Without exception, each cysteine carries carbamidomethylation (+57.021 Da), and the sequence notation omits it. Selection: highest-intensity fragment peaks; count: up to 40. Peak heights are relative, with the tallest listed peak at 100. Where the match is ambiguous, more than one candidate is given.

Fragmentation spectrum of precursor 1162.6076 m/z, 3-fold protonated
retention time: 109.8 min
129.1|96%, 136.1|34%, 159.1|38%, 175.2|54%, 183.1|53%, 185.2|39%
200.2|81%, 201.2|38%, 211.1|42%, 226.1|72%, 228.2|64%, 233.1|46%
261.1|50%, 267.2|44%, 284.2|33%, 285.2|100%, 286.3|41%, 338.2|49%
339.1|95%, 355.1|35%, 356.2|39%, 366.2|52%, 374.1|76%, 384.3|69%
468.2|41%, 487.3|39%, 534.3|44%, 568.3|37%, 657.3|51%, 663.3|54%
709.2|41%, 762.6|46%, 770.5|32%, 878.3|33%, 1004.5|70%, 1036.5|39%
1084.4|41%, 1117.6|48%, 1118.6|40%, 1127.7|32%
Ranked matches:
  QVGVPYILVALNKSDAVDDEELIELVEMEVR (confidence 90%)
Modifications: none
Bond coverage: 9 of 30
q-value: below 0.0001
Source protein: Elongation factor Tu (tuf, A0QS98)
Position in protein: 127-157
Assignments: 285.2 -> b3; 200.2 -> a2; 1004.5 -> y8; 384.3 -> b4; 228.2 -> b2; 663.3 -> y5; 175.2 -> y1; 1117.6 -> y9; 762.6 -> y6; 534.3 -> y4; 267.2 -> b3-18; 1118.6 -> y9 isotope; 136.1 -> imm. Y

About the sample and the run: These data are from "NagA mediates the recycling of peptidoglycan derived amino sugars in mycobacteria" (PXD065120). Species sampled: Mycolicibacterium smegmatis. Sample conditions: material: whole cells; medium: Middlebrook 7H9; time: mid-exponential phase (OD600 0.8); genotype: wild type. Protease: trypsin. Data acquired on Orbitrap Fusion. Expect fragment mass errors of up to 0.5 m/z.